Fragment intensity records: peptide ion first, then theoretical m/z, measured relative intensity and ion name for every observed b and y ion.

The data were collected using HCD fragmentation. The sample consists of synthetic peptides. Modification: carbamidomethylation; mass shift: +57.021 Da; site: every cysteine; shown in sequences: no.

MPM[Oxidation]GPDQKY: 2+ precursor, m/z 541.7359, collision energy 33
(182.08,42) <y1>; (229.10,8) <b2>; (310.18,28) <y2>; (325.66,2) <y5++>; (376.14,9) <b3>; (427.69,6) <y7++>
(433.16,11) <b4>; (438.23,18) <y3>; (476.22,100) <y8++>; (553.26,3) <y4>; (645.24,37) <b6>; (650.31,12) <y5>
(707.34,42) <y6>; (773.30,18) <b7>; (854.37,21) <y7>; (901.39,2) <b8>; (951.42,27) <y8>

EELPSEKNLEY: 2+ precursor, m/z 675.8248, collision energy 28
(182.08,32) <y1>; (259.09,100) <b2>; (311.12,4) <y2>; (372.18,16) <b3>; (424.21,1) <y3>; (490.24,54) <y8++>
(520.77,2) <b9++>; (538.25,5) <y4>; (546.78,16) <y9++>; (556.26,8) <b5>; (585.29,2) <b10++>; (666.35,7) <y5>
(685.30,2) <b6>; (795.39,6) <y6>; (813.40,1) <b7>; (882.42,11) <y7>; (927.44,5) <b8>; (979.47,98) <y8>
(1040.53,10) <b9>; (1092.56,8) <y9>; (1169.57,9) <b10>

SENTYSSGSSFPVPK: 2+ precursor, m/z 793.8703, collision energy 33
(147.11,11) <y1>; (217.08,33) <b2>; (244.17,100) <y2>; (331.12,13) <b3>; (343.23,3) <y3>; (432.17,15) <b4>
(440.29,46) <y4>; (587.36,9) <y5>; (595.24,2) <b5>; (674.39,6) <y6>; (682.27,1) <b6>; (761.42,5) <y7>
(818.44,18) <y8>; (905.47,27) <y9>; (992.50,56) <y10>; (1155.57,26) <y11>; (1256.62,8) <y12>; (1370.66,4) <y13>

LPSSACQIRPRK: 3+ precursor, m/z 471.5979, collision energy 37
(211.14,3) <b2>; (400.27,7) <y3>; (479.27,3) <y7++>; (514.79,7) <y8++>; (558.31,31) <y9++>; (601.82,100) <y10++>
(650.35,32) <y11++>

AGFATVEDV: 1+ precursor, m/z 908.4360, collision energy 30
(118.09,9) <y1>; (233.11,19) <y2>; (276.13,100) <b3>; (347.17,49) <b4>; (362.16,26) <y3>; (448.22,60) <b5>
(547.29,19) <b6>; (791.36,18) <b8>

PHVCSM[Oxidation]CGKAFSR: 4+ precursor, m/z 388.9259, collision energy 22
(175.12,3) <y1>; (205.11,2) <y3++>; (235.12,53) <b2>; (240.63,2) <y4++>; (247.61,8) <b4++>; (262.15,13) <y2>
(275.81,3) <y7+++>; (291.13,4) <b5++>; (304.68,3) <y5++>; (324.82,4) <y8+++>; (333.19,22) <y6++>; (334.19,15) <b3>
(353.83,7) <y9+++>; (364.65,3) <b6++>; (407.17,8) <y10+++>; (409.22,15) <y3>; (413.21,100) <y7++>; (440.19,6) <y11+++>
(480.26,22) <y4>; (485.88,8) <y12+++>; (486.72,34) <y8++>; (494.22,10) <b4>; (530.24,48) <y9++>; (537.22,2) <b9++>
(572.74,4) <b10++>; (581.25,13) <b5>; (608.35,2) <y5>; (610.25,14) <y10++>; (646.27,1) <b11++>; (665.37,4) <y6>
(728.29,2) <b6>; (825.40,3) <y7>

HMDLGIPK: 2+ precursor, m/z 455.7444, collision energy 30
(147.11,14) <y1>; (244.17,100) <y2>; (269.11,19) <b2>; (384.13,10) <b3>; (497.22,6) <b4>; (527.36,4) <y5>
(554.24,44) <b5>; (642.38,6) <y6>; (667.32,38) <b6>; (773.42,9) <y7>

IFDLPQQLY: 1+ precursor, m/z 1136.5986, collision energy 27
(182.08,3) <y1>; (261.16,2) <b2>; (376.19,24) <b3>; (423.22,9) <y3>; (489.27,8) <b4>; (551.28,2) <y4>
(586.32,3) <b5>; (648.34,100) <y5>; (714.38,4) <b6>; (761.42,8) <y6>; (842.44,19) <b7>; (955.52,14) <b8>

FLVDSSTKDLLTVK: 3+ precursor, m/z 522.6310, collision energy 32
(147.11,23) <y1>; (246.18,14) <y2>; (261.16,27) <b2>; (347.23,11) <y3>; (408.76,1) <y7++>; (459.29,3) <y8++>
(460.31,4) <y4>; (502.80,7) <y9++>; (546.32,43) <y10++>; (573.40,8) <y5>; (603.83,46) <y11++>; (653.37,100) <y12++>
(688.42,11) <y6>; (709.91,26) <y13++>; (816.52,8) <y7>; (917.57,6) <y8>; (1004.60,5) <y9>; (1091.63,7) <y10>
(1206.66,7) <y11>

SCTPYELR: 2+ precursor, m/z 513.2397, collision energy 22
(175.12,2) <y1>; (248.07,55) <b2>; (288.20,6) <y2>; (339.18,9) <y5++>; (349.12,29) <b3>; (389.71,12) <y6++>
(417.25,2) <y3>; (469.72,6) <y7++>; (580.31,4) <y4>; (677.36,100) <y5>; (778.41,64) <y6>

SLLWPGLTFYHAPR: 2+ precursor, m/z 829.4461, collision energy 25
(201.12,8) <b2>; (272.17,6) <y2>; (314.21,34) <b3>; (343.21,4) <y3>; (480.27,2) <y4>; (500.29,22) <b4>
(579.81,53) <y10++>; (597.34,2) <b5>; (643.33,2) <y5>; (672.85,35) <y11++>; (729.39,9) <y12++>; (767.45,2) <b7>
(790.40,3) <y6>; (891.45,7) <y7>; (1004.53,2) <y8>; (1061.55,6) <y9>; (1158.61,100) <y10>; (1315.68,1) <b11>
(1344.68,5) <y11>; (1386.72,2) <b12>